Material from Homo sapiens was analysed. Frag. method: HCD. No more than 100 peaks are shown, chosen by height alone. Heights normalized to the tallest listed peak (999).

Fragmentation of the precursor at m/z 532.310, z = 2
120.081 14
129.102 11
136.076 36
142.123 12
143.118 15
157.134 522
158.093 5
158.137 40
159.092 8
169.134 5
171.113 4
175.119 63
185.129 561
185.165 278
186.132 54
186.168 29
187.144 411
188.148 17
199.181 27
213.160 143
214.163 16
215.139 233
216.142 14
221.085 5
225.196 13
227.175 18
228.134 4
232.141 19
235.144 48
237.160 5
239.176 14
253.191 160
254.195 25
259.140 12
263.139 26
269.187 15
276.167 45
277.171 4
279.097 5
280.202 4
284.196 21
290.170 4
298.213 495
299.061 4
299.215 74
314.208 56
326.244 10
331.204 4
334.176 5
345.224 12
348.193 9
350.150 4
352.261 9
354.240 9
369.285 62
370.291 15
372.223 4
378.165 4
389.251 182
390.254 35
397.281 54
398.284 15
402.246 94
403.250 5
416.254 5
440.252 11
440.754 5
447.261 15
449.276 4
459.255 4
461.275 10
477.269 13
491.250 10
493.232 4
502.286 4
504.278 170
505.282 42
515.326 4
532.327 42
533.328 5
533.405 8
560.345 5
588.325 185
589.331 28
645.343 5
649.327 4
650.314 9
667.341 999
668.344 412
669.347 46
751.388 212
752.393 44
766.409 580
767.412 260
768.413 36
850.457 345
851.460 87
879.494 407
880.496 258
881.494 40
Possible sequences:
1. ALLVYDITR [0.99]
Modified residues: none
Chemical formula: C49H82N12O14
Monoisotopic mass: 1062.6073 Da
Neutral mass: 1062.605 Da
Fragment annotation: 136.08 immonium Y, 157.13 a2, 158.09 y1-NH3, 158.14 a2 iso1, 175.12 y1, 185.13 b2, 185.17 int(LV-CO), 186.13 b2 iso1, 186.17 int(LV-CO) iso1, 187.14 int(IT-CO), 188.15 int(IT-CO) iso1, 199.18 int(LL-CO), 213.16 int(LV), 214.16 int(LV) iso1, 215.14 int(IT), 216.14 int(IT) iso1, 227.18 int(LL), 235.14 int(VY-CO), 259.14 y2-NH3, 263.14 int(VY), 276.17 y2, 277.17 y2 iso1, 279.10 int(YD), 280.20 b3-H2O, 298.21 b3, 299.22 b3 iso1, 326.24 int(LLV), 334.18 y5^2+, 369.29 a4, 370.29 a4 iso1, 372.22 y3-NH3, 378.17 int(VYD), 389.25 y3, 390.25 y3 iso1, 397.28 b4, 398.28 b4 iso1, 440.25 y7^2+, 440.75 y7^2+ iso1, 491.25 int(LVYD), 493.23 int(YDIT), 504.28 y4, 505.28 y4 iso1, 560.35 b5, 649.33 y5-H2O, 650.31 y5-NH3, 667.34 y5, 668.34 y5 iso1, 669.35 y5 iso2, 766.41 y6, 767.41 y6 iso1, 768.41 y6 iso2, 879.49 y7, 880.50 y7 iso1, 881.49 y7 iso2